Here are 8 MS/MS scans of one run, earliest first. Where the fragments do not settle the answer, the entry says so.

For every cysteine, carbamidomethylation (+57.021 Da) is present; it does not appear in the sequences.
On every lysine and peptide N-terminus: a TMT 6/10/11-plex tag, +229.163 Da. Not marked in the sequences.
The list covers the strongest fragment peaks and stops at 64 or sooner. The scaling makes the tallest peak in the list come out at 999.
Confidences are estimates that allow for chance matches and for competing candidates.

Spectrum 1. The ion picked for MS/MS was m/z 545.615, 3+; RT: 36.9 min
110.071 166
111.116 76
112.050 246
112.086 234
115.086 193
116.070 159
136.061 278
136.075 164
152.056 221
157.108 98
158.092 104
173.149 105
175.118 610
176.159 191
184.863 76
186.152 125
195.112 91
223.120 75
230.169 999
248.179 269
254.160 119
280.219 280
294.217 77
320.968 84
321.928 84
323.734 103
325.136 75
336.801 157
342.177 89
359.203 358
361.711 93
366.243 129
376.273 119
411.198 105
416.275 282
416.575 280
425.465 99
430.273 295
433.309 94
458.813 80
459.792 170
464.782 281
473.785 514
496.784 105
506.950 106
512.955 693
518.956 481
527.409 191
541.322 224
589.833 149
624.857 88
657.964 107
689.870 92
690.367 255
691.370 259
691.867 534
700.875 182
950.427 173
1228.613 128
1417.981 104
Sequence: KSGQSYS[+79.9663]PSR [probable]; else KSGQS[+79.9663]YSPSR [outside chance]
Too few site-determining ions to place the modification firmly.
Peak labels (best match):
* 112.086 = immonium R-NH3
* 136.075 = immonium Y
* 157.108 = y1-H2O
* 158.092 = y1-NH3
* 175.118 = y1
* 230.169 = intact tag
* 294.217 = b1²⁺
* 342.177 = y3-NH3
* 359.203 = y3
* 366.243 = b3²⁺
* 430.273 = b4²⁺
* 464.782 = b5-H2O²⁺
* 473.785 = b5²⁺
* 512.955 = prec-H3PO4³⁺
* 589.833 = b7-H3PO4²⁺
* 950.427 = y9-H3PO4

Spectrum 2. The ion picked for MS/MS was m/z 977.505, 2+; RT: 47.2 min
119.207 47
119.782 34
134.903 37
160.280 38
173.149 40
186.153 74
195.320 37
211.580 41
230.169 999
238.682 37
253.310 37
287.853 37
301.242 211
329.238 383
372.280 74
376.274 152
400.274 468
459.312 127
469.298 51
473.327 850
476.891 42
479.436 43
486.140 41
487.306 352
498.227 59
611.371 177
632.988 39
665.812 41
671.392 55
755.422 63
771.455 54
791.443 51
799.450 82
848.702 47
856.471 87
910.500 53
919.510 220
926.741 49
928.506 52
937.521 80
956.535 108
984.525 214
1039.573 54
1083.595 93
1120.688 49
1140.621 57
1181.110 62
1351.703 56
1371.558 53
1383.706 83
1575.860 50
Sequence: VASPSQGQVGSSS[+79.9663]PK [favoured]; else VASPSQGQVGSS[+79.9663]SPK [outside chance]; else VASPSQGQVGS[+79.9663]SSPK [outside chance]
Too few site-determining ions to place the modification firmly.
Peak labels (best match):
* 230.169 = intact tag
* 301.242 = a1
* 329.238 = b1
* 372.280 = a2
* 376.274 = y1
* 400.274 = b2
* 459.312 = a3
* 469.298 = b3-H2O
* 473.327 = y2
* 487.306 = b3
* 498.227 = internal-PSQGQ
* 671.392 = b5
* 771.455 = a6
* 799.450 = b6
* 856.471 = b7
* 928.506 = prec-H3PO4²⁺
* 956.535 = a8
* 984.525 = b8
* 1083.595 = b9
* 1140.621 = b10
* 1383.706 = b13-H3PO4

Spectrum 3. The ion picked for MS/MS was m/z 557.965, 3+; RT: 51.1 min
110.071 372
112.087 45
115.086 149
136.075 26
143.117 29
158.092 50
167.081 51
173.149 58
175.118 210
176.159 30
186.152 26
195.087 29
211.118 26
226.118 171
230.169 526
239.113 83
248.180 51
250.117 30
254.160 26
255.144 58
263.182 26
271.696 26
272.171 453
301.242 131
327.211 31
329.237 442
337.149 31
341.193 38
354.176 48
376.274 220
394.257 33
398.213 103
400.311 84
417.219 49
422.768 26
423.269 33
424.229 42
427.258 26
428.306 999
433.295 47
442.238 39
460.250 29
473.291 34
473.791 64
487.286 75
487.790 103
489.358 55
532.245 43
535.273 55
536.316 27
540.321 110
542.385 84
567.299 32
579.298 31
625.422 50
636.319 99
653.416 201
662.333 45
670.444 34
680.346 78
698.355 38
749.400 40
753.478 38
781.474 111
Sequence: VVPQQITHTS[+79.9663]PR [favoured]; else VVPQQIT[+79.9663]HTSPR [outside chance]
Too few site-determining ions to place the modification firmly.
Peak labels (best match):
* 110.071 = immonium H
* 112.087 = immonium R-NH3
* 158.092 = y1-NH3
* 175.118 = y1
* 211.118 = internal-TH-CO
* 226.118 = internal-PQ
* 230.169 = intact tag
* 239.113 = internal-TH
* 254.160 = y2-H2O
* 255.144 = y2-NH3
* 272.171 = y2
* 301.242 = a1
* 329.237 = b1
* 341.193 = y3-H3PO4
* 354.176 = internal-PQQ
* 400.311 = a2
* 428.306 = b2
* 442.238 = y4-H3PO4
* 579.298 = y5-H3PO4
* 625.422 = a4
* 653.416 = b4
* 680.346 = y6-H3PO4
* 753.478 = a5
* 781.474 = b5

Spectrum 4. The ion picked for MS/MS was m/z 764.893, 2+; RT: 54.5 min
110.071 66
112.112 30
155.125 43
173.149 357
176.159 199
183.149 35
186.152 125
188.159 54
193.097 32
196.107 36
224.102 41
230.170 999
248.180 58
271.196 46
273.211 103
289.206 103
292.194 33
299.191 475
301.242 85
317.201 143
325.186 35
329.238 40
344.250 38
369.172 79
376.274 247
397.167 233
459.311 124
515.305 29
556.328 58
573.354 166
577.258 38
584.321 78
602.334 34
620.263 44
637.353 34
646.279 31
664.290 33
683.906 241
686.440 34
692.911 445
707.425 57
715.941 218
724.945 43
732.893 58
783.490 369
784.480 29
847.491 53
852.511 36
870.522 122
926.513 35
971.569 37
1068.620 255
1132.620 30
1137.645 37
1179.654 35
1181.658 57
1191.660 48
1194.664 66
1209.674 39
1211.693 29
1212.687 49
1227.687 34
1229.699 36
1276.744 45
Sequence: S[+79.9663]PTSPLNM[+15.9949]K [probable]; else SPTS[+79.9663]PLNM[+15.9949]K [outside chance]
Too few site-determining ions to place the modification firmly.
Peak labels (best match):
* 230.170 = intact tag
* 369.172 = a1
* 376.274 = y1
* 397.167 = b1
* 459.311 = y2-CH4SO
* 573.354 = y3-CH4SO
* 577.258 = b3-H2O
* 584.321 = b4-H3PO4
* 637.353 = y3
* 664.290 = b4-H2O
* 686.440 = y4-CH4SO
* 732.893 = prec-CH4SO²⁺
* 783.490 = y5-CH4SO
* 847.491 = y5
* 870.522 = y6-CH4SO
* 971.569 = y7-CH4SO
* 1068.620 = y8-CH4SO
* 1132.620 = y8

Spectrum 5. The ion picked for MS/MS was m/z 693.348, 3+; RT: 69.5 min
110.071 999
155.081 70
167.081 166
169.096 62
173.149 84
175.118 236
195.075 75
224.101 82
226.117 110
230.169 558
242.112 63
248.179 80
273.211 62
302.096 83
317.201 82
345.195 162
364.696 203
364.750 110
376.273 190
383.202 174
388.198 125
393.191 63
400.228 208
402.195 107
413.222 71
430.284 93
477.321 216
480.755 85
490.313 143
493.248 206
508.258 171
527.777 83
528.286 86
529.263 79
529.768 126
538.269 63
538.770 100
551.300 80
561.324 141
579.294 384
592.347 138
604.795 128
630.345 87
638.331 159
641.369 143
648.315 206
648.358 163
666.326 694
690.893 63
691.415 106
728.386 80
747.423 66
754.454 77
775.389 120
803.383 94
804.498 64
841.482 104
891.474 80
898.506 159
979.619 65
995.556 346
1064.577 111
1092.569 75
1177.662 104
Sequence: DYASHLS[+79.9663]PGSIIQPQR [secure]
Peak labels:
* 110.071 = immonium H
* 155.081 = internal-PG
* 175.118 = y1
* 224.101 = internal-PGS-H2O
* 226.117 = internal-QP
* 230.169 = intact tag
* 242.112 = internal-PGS
* 317.201 = a1
* 345.195 = b1
* 383.202 = y3-NH3
* 393.191 = b5-H2O²⁺
* 400.228 = y3
* 402.195 = b5²⁺
* 493.248 = b7-H3PO4²⁺
* 508.258 = b2
* 528.286 = y4
* 551.300 = a3
* 579.294 = b3
* 638.331 = a4
* 641.369 = y5
* 648.315 = b4-H2O
* 666.326 = b4
* 754.454 = y6
* 775.389 = a5
* 803.383 = b5
* 841.482 = y7
* 898.506 = y8
* 995.556 = y9
* 1064.577 = y10-H3PO4
* 1177.662 = y11-H3PO4

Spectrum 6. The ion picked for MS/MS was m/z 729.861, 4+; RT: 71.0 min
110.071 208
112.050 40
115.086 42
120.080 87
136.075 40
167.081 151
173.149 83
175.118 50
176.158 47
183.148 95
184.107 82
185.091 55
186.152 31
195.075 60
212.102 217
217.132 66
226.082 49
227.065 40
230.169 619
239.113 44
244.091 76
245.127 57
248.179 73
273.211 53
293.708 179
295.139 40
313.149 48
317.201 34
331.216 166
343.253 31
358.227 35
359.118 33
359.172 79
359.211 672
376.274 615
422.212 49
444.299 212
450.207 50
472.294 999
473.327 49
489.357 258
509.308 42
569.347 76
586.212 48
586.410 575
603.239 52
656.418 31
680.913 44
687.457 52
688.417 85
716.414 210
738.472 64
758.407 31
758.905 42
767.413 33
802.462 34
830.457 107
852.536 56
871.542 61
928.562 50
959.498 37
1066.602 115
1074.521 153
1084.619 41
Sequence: EIPFNEDPNPNTHS[+79.9663]SGPSTPLK [uncertain]; else EIPFNEDPNPNTHSS[+79.9663]GPSTPLK [uncertain]; else EIPFNEDPNPNT[+79.9663]HSSGPSTPLK [outside chance]
Too few site-determining ions to place the modification firmly.
Peak labels (best match):
* 110.071 = immonium H
* 120.080 = immonium F
* 167.081 = internal-PS-H2O
* 184.107 = internal-PN-CO
* 185.091 = internal-PS
* 212.102 = internal-PN
* 217.132 = internal-PF-CO
* 226.082 = internal-NE-H2O
* 230.169 = intact tag
* 239.113 = internal-TH
* 244.091 = internal-NE
* 245.127 = internal-PF
* 293.708 = y3²⁺
* 295.139 = internal-PNT-H2O
* 313.149 = internal-PNT
* 331.216 = a1
* 359.118 = internal-NED
* 359.172 = internal-PFN
* 359.211 = b1
* 376.274 = y1
* 444.299 = a2
* 450.207 = internal-PNTH
* 472.294 = b2
* 489.357 = y2
* 569.347 = b3
* 586.410 = y3
* 603.239 = internal-PFNED
* 687.457 = y4
* 688.417 = a4
* 716.414 = b4
* 767.413 = y13-H3PO4²⁺
* 802.462 = a5
* 830.457 = b5
* 871.542 = y6
* 928.562 = y7
* 959.498 = b6
* 1074.521 = b7
* 1084.619 = y9-H3PO4

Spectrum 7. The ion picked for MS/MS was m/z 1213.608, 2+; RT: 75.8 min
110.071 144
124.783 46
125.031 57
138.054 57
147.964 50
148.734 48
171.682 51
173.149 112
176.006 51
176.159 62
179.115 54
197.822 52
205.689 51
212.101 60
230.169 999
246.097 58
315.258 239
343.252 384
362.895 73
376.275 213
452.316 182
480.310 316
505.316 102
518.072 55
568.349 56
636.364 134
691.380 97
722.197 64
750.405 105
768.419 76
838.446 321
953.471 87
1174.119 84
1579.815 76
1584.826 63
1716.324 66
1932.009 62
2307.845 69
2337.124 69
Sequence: LHSSNPNLS[+79.9663]TLDFGEEK [uncertain]; else LHSSNPNLST[+79.9663]LDFGEEK [outside chance]; else LHSS[+79.9663]NPNLSTLDFGEEK [outside chance]
Too few site-determining ions to place the modification firmly.
Peak labels (best match):
* 110.071 = immonium H
* 212.101 = internal-NP
* 230.169 = intact tag
* 315.258 = a1
* 343.252 = b1
* 376.275 = y1
* 452.316 = a2
* 480.310 = b2
* 505.316 = y2
* 636.364 = b4-H2O
* 691.380 = y4
* 750.405 = b5-H2O
* 768.419 = b5
* 838.446 = y5
* 953.471 = y6

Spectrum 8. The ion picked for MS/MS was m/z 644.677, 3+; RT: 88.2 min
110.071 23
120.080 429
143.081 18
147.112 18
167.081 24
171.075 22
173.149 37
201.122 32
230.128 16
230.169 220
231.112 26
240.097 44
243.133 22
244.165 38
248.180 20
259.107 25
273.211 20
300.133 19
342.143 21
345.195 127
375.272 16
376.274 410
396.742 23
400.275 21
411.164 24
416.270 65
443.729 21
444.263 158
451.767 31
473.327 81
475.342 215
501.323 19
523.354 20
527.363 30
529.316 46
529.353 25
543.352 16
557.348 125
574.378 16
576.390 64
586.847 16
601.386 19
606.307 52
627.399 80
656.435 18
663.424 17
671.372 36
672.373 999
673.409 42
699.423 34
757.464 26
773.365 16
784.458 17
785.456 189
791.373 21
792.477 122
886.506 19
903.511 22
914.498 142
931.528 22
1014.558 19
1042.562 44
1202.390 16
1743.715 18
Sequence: DVLDIEQFS[+79.9663]TVK [secure]
Peak labels:
* 120.080 = immonium F
* 201.122 = internal-TV
* 230.169 = intact tag
* 243.133 = internal-IE
* 345.195 = b1
* 376.274 = y1
* 396.742 = y5-H3PO4²⁺
* 416.270 = a2
* 444.263 = b2
* 475.342 = y2
* 529.353 = a3
* 557.348 = b3
* 576.390 = y3
* 672.373 = b4
* 757.464 = a5
* 785.456 = b5
* 792.477 = y5-H3PO4
* 886.506 = a6
* 914.498 = b6
* 1014.558 = a7
* 1042.562 = b7

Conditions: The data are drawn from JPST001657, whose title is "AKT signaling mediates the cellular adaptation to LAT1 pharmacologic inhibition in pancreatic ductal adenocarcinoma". organism=Homo sapiens. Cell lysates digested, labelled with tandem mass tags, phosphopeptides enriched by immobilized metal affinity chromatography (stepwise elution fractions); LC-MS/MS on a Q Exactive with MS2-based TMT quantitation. Proteolysis: trypsin. The data come from Q Exactive.